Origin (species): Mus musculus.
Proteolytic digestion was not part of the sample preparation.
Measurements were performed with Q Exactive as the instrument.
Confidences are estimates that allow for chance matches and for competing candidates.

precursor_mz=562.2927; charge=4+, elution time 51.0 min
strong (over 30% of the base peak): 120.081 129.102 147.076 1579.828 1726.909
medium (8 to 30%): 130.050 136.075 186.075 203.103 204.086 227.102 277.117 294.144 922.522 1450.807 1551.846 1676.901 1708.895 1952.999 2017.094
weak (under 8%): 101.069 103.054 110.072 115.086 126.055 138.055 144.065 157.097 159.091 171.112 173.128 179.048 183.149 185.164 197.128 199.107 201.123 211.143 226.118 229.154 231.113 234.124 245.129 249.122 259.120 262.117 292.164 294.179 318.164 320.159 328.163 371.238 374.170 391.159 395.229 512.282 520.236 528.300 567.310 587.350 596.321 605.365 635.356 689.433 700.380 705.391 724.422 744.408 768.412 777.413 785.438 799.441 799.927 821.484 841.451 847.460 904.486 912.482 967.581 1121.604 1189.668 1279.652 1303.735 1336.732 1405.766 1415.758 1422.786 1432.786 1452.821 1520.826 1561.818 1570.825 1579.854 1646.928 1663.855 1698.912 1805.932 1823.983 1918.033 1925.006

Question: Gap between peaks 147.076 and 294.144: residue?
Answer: The interval measures 147.068 and matches phenylalanine (F), residue mass 147.068.

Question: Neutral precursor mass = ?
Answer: The neutral mass is 2245.142 Da, from (m/z − 1.00728) × 4.

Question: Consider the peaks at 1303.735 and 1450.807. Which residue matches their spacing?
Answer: Observed 147.072, residue mass 147.068, matched to phenylalanine (F).

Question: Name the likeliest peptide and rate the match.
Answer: GVYKKLTGKDVNFEFPEFQ, 0.99

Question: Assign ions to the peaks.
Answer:
- y1, 147.076
- y2, 294.144
- y4, 520.236
- b2, 157.097
- b3, 320.159
- b6, 689.433
- b12, 1303.735
- b13, 1450.807
- b14, 1579.854
- b15, 1726.909
- b16, 1823.983
- b16²⁺, 912.482
- b17, 1952.999
- y1-NH3, 130.050
- y2-NH3, 277.117
- b13-H2O, 1432.786
- b14-H2O, 1561.818
- b15-H2O, 1708.895
- b16-H2O, 1805.932
- a2, 129.102
- a3, 292.164
- a14, 1551.846
- a15, 1698.912
- a17, 1925.006
- int(PE-CO), 199.107
- int(PE), 227.102
- int(NF-CO), 234.124
- int(FP), 245.129
- int(NF), 262.117
- int(EFP), 374.170
- int(NFE), 391.159
- Imm-Q, 101.069
- Imm-F, 120.081
- Imm-Y, 136.075